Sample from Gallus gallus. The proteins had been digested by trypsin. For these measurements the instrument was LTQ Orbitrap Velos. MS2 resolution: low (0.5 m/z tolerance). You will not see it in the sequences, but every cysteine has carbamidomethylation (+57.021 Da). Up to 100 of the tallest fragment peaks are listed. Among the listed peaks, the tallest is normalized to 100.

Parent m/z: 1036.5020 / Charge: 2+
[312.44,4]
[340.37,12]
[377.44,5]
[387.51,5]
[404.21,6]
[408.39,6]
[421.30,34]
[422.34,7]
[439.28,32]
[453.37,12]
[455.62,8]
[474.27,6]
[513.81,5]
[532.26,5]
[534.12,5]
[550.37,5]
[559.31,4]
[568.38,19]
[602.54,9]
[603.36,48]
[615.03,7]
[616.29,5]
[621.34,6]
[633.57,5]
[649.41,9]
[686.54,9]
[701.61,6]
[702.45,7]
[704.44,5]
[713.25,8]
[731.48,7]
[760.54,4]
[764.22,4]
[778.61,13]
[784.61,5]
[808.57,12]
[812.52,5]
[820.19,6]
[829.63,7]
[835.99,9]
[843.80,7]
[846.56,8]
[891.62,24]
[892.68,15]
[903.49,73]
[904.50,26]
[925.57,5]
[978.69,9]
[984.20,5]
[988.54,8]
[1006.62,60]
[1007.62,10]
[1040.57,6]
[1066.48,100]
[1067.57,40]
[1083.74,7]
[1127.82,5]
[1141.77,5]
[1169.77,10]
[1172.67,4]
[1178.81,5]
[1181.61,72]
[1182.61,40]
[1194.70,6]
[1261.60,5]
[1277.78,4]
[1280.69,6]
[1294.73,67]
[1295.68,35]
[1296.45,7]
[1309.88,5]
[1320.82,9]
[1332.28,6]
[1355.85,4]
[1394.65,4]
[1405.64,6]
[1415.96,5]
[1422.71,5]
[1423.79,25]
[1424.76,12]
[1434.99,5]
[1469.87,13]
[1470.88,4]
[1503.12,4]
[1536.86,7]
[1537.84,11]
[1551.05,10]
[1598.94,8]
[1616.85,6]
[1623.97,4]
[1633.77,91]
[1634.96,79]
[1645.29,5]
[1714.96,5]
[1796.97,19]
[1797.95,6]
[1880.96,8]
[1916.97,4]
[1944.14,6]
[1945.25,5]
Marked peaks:
| m/z | ion |
|---|---|
| 421.30 | b3-18 |
| 439.28 | b3 |
| 474.27 | y4 |
| 603.36 | y5 |
| 649.41 | b5 |
| 760.54 | b6-18 |
| 778.61 | b6 |
| 808.57 | y14-18^2+ |
| 846.56 | y7 |
| 891.62 | b7 |
| 892.68 | b7 M+1 |
| 903.49 | y8 |
| 904.50 | y8 M+1 |
| 978.69 | a8 |
| 988.54 | b8-18 |
| 1006.62 | b8 |
| 1007.62 | b8 M+1 |
| 1066.48 | y9 |
| 1067.57 | y9 M+1 |
| 1141.77 | a9 |
| 1169.77 | b9 |
| 1181.61 | y10 |
| 1182.61 | y10 M+1 |
| 1294.73 | y11 |
| 1295.68 | y11 M+1 |
| 1405.64 | y12-18 |
| 1423.79 | y12 |
| 1424.76 | y12 M+1 |
| 1469.87 | b12 |
| 1470.88 | b12 M+1 |
| 1536.86 | y13 |
| 1598.94 | b13 |
| 1616.85 | y14-17 |
| 1633.77 | y14 |
| 1634.96 | y14 M+1 |
| 1796.97 | y15 |
| 1797.95 | y15 M+1 |
| 1880.96 | b16-17 |
| 1944.14 | y16 |
| 1945.25 | y16 M+1 |
Possible peptides:
1. KFYPLEIDYGQDEEAVR (99%)
Explained intensity: 74%; Backbone bonds with an ion: 12 of 16; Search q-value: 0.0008; Protein match: Poly [ADP-ribose] polymerase 1 (PARP1, P26446); Precursor neutral mass: 2070.989 Da